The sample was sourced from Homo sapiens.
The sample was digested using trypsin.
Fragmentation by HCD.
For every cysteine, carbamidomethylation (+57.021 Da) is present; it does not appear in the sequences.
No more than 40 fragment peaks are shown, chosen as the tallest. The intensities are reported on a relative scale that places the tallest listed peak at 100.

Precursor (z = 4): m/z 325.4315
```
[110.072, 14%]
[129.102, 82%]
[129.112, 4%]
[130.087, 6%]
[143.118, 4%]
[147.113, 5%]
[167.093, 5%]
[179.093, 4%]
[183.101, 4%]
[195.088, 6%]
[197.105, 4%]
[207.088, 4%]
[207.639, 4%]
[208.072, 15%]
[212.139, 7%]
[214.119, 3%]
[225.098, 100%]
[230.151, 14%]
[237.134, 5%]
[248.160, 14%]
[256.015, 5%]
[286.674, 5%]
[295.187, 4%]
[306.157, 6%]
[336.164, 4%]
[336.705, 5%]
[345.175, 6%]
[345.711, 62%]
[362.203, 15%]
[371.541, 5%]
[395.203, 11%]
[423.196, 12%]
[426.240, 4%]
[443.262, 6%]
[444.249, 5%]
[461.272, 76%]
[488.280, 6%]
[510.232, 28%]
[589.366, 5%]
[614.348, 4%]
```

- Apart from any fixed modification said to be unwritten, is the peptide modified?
  No modification to report.

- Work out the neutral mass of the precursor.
  Mass (neutral) 1297.697 Da, computed as (m/z − 1.00728) × 4.

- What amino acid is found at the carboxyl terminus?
  K (lysine).

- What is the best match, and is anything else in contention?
  * VSHVADTKVNTK - 99%

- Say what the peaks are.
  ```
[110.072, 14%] immonium H
[129.102, 82%] y1-H2O
[129.112, 4%] ?
[130.087, 6%] y1-NH3
[143.118, 4%] ?
[147.113, 5%] y1
[167.093, 5%] ?
[179.093, 4%] ?
[183.101, 4%] ?
[195.088, 6%] ?
[197.105, 4%] internal-SH-CO
[207.088, 4%] internal-SH-H2O
[207.639, 4%] ?
[208.072, 15%] ?
[212.139, 7%] ?
[214.119, 3%] internal-VN
[225.098, 100%] internal-SH
[230.151, 14%] y2-H2O
[237.134, 5%] internal-HV
[248.160, 14%] y2
[256.015, 5%] ?
[286.674, 5%] y5-NH3²⁺
[295.187, 4%] y5²⁺
[306.157, 6%] b3-H2O
[336.164, 4%] ?
[336.705, 5%] y6-H2O²⁺
[345.175, 6%] y3-NH3
[345.711, 62%] y6²⁺
[362.203, 15%] y3
[371.541, 5%] y10³⁺
[395.203, 11%] internal-SHVA
[423.196, 12%] internal-HVAD
[426.240, 4%] ?
[443.262, 6%] y4-H2O
[444.249, 5%] y4-NH3
[461.272, 76%] y4
[488.280, 6%] y9²⁺
[510.232, 28%] ?
[589.366, 5%] y5
[614.348, 4%] ?
```

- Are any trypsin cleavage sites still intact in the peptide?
  Missed cleavages: 1; C-terminal to K8.

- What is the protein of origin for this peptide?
  Melanoma-associated antigen D2 (MAGED2, Q9UNF1), residues 126 to 137.

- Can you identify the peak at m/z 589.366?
  The peak at m/z 589.366 is assigned to y5, which represents the last 5 residues (KVNTK), charge 1+.

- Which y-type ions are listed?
  y1, y2, y3, y4, y5, y6, y9 and y10.